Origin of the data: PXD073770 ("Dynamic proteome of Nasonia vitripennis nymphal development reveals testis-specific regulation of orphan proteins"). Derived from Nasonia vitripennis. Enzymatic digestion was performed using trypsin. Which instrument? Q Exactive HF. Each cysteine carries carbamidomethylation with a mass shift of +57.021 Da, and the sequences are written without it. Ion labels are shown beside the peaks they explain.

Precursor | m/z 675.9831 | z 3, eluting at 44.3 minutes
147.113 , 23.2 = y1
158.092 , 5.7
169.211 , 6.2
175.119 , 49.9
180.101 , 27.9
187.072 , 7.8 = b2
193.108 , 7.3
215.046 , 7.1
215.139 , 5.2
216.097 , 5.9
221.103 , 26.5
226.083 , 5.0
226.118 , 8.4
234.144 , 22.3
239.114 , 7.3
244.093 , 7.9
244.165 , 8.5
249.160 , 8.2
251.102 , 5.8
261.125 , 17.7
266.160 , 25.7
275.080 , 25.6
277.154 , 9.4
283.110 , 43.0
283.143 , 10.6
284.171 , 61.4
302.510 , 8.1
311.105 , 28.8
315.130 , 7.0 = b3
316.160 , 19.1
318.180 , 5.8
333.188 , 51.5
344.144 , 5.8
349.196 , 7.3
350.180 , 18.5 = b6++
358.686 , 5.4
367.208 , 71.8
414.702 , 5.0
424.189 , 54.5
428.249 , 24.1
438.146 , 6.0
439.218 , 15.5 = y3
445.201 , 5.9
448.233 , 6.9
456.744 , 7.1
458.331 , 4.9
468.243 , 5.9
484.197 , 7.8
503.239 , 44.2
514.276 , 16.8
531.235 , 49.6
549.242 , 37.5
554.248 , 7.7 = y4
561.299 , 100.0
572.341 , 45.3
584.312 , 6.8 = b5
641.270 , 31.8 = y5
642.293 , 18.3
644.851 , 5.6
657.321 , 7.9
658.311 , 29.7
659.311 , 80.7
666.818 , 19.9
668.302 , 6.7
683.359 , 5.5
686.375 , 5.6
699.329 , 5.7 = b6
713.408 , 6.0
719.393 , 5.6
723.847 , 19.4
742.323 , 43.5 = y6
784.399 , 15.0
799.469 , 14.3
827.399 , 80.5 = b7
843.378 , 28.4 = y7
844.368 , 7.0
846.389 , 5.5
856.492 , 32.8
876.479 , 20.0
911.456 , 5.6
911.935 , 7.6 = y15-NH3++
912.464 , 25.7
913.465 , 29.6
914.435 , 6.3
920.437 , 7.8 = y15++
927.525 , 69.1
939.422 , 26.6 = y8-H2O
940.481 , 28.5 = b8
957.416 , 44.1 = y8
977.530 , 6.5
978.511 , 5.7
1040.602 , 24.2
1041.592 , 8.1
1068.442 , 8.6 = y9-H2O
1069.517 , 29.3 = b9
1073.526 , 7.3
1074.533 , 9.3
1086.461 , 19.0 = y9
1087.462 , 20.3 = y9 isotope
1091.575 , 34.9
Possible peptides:
1. ADQLRDQIENTTSDYEK	high, 99%
Mods: none
Chemical formula: C83H132N24O35
Calculated monoisotopic mass: 2024.9287 Da
Precursor error: -0.6 ppm
Share of listed intensity explained: 23%
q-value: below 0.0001
Taxon: Nasonia vitripennis
Precursor neutral mass: 2024.927 Da